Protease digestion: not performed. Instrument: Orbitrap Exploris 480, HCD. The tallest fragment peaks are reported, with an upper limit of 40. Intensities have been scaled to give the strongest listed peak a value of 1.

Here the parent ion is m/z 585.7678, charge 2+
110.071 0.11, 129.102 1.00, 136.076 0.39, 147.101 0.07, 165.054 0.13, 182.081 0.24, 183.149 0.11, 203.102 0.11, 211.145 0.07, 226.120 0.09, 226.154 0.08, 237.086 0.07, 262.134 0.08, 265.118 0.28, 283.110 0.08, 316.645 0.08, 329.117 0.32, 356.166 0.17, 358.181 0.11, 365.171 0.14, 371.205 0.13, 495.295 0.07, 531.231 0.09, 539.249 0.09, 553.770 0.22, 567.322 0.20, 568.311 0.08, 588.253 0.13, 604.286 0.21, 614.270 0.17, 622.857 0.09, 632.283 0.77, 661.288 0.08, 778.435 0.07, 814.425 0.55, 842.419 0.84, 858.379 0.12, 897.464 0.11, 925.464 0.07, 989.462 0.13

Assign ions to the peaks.
- y1 +Y, 182.081
- y2 +M(ox), 329.117
- y4 +PL, 539.249
- b3 +RVD, 371.205
- b4 +C(cam), 531.231
- b5 +T, 632.283
- b5 2+, 316.645
- b6 2+ +P, 365.171
- b7 +L, 842.419
- b8 +M(ox), 989.462
- y2-CH4SO, 265.118
- b5-H2O, 614.270
- b6-H2O 2+, 356.166
- a5, 604.286
- a7, 814.425
- precursor-CH4SO 2+, 553.770
- internal PL-CO, 183.149
- internal PL, 211.145
- internal PLM(ox), 358.181
- immonium Y, 136.076

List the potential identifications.
RVDC(cam)TPLM(ox)Y - 99%

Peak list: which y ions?
y1, y2 and y4.

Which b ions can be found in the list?
b3, b4, b5, b6, b7 and b8.

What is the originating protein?
Putative N-acetylated-alpha-linked acidic dipeptidase (FOLH1B, Q9HBA9), residues 155 to 163 (shared; other genes: 1).